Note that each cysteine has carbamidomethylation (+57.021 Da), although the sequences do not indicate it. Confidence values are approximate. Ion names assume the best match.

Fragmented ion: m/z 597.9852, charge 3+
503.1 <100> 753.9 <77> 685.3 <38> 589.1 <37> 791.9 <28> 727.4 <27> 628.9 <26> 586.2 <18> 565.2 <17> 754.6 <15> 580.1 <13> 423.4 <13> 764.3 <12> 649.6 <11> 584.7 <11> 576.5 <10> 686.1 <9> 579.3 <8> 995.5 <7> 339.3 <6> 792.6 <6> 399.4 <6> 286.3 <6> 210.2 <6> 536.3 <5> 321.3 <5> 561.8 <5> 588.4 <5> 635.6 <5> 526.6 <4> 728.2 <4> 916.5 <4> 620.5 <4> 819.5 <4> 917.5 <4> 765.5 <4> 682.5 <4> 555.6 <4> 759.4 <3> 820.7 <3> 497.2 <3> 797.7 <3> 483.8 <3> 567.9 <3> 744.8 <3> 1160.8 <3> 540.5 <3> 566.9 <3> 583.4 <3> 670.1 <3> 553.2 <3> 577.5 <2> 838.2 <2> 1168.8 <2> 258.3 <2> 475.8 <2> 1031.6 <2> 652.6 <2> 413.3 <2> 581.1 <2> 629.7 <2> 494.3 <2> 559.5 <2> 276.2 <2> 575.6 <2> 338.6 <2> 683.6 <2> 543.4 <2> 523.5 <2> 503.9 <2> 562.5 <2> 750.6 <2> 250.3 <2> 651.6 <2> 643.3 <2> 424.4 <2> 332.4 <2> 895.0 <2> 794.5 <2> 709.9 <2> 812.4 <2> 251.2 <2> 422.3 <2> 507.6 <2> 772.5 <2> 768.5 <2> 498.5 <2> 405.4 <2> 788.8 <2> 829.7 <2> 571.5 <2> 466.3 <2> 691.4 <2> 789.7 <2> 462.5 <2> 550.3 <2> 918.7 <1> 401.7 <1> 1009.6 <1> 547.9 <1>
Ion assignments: 503.1 [y(13)^3] | 753.9 [y(13)^2] | 685.3 [y(12)^2] | 791.9 [b(13)^2] | 727.4 [b(12)^2] | 628.9 [y(11)^2] | 565.2 [y(14)^3] | 423.4 [b(3)] | 579.3 [y(10)^2] | 995.5 [y(9)] | 339.3 [y(3)] | 286.3 [b(2)] | 210.2 [y(2)] | 321.3 [y(3)-H2O] | 682.5 [y(6)] | 553.2 [y(5)] | 258.3 [a(2)] | 683.6 [y(6)+i] | 424.4 [b(3)+i]
Leading candidate: VWHLVR[Label:13C(6)]PTDEVDEGK[Label:13C(6)] (prob. 0.99)
Calculated mass: 1790.9354 Da
Precursor error: -0.9 ppm
Bond coverage: 10 of 14
Order not fixed by the main ion series: P7-D9, V11-D12, G14-K15

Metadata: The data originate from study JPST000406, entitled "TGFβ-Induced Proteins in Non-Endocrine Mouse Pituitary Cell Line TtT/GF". The sample was obtained from Mus musculus. Proteins were digested with trypsin. Instrument | LTQ Orbitrap. Expect fragment mass errors of up to 0.5 m/z.